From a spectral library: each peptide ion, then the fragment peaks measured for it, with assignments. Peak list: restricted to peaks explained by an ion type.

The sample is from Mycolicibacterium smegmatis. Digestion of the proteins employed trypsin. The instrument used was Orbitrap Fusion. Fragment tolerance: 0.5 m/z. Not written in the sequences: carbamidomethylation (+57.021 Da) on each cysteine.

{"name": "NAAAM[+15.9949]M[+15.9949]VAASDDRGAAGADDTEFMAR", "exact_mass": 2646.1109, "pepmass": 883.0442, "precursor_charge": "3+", "moz": [129.12, 158.04, 169.08, 175.10, 186.11, 229.19, 240.13, 257.09, 328.25, 524.27, 635.27, 734.54, 754.33, 755.40, 869.40, 893.18, 928.62, 964.20, 1013.65, 1087.18, 1112.46, 1231.83], "RelativeIntensity": [0.078, 0.145, 0.064, 0.245, 0.420, 0.092, 0.122, 0.260, 0.187, 0.065, 0.064, 0.204, 0.194, 0.102, 0.144, 0.279, 0.323, 1.000, 0.421, 0.192, 0.103, 0.097], "ion": ["b3++", "a2 or y1-NH3", "b2-NH3", "y1", "b2", "a3 or y2-NH3", "b3-NH3", "b3", "b4", "y4", "y5-H2O", "y14++", "y6", "y6 M+1", "y7", "y17++", "y18++", "y19++", "y20++", "y21++", "y10", "y24++"]}
P(correct): 99%